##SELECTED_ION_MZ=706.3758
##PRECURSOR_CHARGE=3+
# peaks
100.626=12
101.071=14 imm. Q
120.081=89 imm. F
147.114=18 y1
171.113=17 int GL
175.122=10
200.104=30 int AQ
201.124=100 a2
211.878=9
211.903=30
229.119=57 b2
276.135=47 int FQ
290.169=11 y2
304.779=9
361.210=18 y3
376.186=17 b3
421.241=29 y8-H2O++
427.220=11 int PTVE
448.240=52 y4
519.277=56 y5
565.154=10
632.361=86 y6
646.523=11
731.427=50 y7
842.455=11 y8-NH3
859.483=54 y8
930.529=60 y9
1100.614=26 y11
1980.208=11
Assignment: DLFQSPTVEGLAQVIASAE[+14.0157]K
Certainty: 0.90
Modified residues: methylation on E19
Molecular formula: C94H153N23O32
Calculated mass: 2116.1052 Da
Intensity explained: 89%
Bonds covered: 12 of 19
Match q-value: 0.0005
Protein's organism: Bacillus subtilis

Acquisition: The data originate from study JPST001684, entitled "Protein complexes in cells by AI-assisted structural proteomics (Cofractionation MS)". The material is from Bacillus subtilis subsp. subtilis str. 168. Sample details: strain: 168. The protease used was trypsin. MS instrument: Q Exactive.